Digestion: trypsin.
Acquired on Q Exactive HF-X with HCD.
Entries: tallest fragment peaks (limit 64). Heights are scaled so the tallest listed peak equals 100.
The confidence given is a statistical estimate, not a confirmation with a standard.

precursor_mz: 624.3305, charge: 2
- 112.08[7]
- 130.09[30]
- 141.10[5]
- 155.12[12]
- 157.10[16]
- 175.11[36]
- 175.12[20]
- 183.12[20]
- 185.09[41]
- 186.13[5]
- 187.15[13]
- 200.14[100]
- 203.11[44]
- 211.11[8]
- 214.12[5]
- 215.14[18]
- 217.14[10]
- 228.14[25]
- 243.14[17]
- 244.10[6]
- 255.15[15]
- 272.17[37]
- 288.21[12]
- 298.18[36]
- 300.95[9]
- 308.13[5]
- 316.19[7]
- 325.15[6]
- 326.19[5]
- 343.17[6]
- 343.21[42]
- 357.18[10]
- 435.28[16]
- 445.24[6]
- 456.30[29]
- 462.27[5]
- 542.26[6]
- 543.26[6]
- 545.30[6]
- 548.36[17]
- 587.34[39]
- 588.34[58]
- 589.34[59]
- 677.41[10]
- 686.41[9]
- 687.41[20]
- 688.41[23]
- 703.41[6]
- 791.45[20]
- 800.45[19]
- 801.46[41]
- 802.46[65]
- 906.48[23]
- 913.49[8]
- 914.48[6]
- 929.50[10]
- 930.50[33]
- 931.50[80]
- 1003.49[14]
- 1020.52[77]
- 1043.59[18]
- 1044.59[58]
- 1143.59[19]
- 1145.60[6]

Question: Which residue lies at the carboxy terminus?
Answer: Arginine [R].

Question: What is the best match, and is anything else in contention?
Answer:
  NLNDNELFIR (99%)

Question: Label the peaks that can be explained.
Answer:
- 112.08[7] ?
- 130.09[30] ?
- 141.10[5] ?
- 155.12[12] ?
- 157.10[16] ?
- 175.11[36] ?
- 175.12[20] y1
- 183.12[20] ?
- 185.09[41] ?
- 186.13[5] ?
- 187.15[13] ?
- 200.14[100] a2
- 203.11[44] ?
- 211.11[8] b2-NH3
- 214.12[5] ?
- 215.14[18] ?
- 217.14[10] ?
- 228.14[25] b2
- 243.14[17] ?
- 244.10[6] ?
- 255.15[15] ?
- 272.17[37] ?
- 288.21[12] y2
- 298.18[36] ?
- 300.95[9] ?
- 308.13[5] ?
- 316.19[7] ?
- 325.15[6] b3-NH3
- 326.19[5] ?
- 343.17[6] internal LND
- 343.21[42] ?
- 357.18[10] internal NEL
- 435.28[16] y3
- 445.24[6] ?
- 456.30[29] ?
- 462.27[5] ?
- 542.26[6] ?
- 543.26[6] ?
- 545.30[6] ?
- 548.36[17] y4
- 587.34[39] ?
- 588.34[58] ?
- 589.34[59] ?
- 677.41[10] y5
- 686.41[9] ?
- 687.41[20] ?
- 688.41[23] ?
- 703.41[6] ?
- 791.45[20] y6
- 800.45[19] ?
- 801.46[41] ?
- 802.46[65] ?
- 906.48[23] y7
- 913.49[8] ?
- 914.48[6] ?
- 929.50[10] ?
- 930.50[33] ?
- 931.50[80] ?
- 1003.49[14] y8-NH3
- 1020.52[77] y8
- 1043.59[18] ?
- 1044.59[58] ?
- 1143.59[19] ?
- 1145.60[6] ?
Likely co-fragmented peptide: TTLENVMLAPR/2 at m/z 622.85, with 203.11 (b2), 272.17 (y2), 316.19 (b3), 343.21 (y3), 445.24 (b4), 456.30 (y4), 587.34 (y5), 686.41 (y6), 800.45 (y7), 929.50 (y8)